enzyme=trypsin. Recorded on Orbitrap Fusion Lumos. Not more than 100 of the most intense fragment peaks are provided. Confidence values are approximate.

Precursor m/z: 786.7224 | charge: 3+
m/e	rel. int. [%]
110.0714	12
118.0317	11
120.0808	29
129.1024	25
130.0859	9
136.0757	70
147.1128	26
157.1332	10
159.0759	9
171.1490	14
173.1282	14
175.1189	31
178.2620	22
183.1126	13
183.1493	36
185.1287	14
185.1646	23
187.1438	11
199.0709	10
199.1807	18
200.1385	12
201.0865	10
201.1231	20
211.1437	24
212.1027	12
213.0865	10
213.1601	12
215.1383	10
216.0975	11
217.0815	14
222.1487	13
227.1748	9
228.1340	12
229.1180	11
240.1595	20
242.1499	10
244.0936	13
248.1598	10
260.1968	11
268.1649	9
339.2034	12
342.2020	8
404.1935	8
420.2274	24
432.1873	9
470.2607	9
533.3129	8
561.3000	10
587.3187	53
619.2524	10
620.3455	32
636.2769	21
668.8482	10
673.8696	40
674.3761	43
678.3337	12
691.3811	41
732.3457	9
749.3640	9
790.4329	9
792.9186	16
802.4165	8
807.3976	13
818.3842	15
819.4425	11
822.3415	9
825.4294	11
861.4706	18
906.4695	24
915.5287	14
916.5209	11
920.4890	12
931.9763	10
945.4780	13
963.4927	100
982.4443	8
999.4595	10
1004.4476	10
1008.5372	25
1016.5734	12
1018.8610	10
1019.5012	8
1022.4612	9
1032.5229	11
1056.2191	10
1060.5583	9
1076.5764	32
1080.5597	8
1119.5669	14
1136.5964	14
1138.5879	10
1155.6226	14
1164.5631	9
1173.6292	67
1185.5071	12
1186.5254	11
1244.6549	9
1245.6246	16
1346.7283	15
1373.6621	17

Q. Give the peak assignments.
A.
- imm. F, 120.0808
- y1-H2O, 129.1024
- y1-NH3, 130.0859
- imm. Y, 136.0757
- y1, 147.1128
- a2, 159.0759
- y2, 260.1968
- PLG internal, 268.1649
- y3, 420.2274
- PNGY internal, 432.1873
- y4, 533.3129
- y11^2, 587.3187
- y5, 620.3455
- PNGYGF internal, 636.2769
- y12^2, 668.8482
- y6, 691.3811
- y7-NH3, 802.4165
- y7, 819.4425
- b8, 822.3415
- y8, 906.4695
- y9-H2O, 945.4780
- y9, 963.4927
- b10-H2O, 1004.4476
- b10, 1022.4612
- y10, 1076.5764
- y11-H2O, 1155.6226
- y11, 1173.6292

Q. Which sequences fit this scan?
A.
* GEPNGYGFISYPLGSQASLC(cam)IK (firm, 99%)

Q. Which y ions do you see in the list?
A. y1, y2, y3, y4, y5, y6, y7, y8, y9, y10, y11 and y12.

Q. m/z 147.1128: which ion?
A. The signal at m/z 147.1128 is annotated y1: the last residue (K), charge 1+.

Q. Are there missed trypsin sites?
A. It has none.

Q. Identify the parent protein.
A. Uncharacterized RNA-binding protein YGR250C (YGR250C, P53316), residues 233 to 254.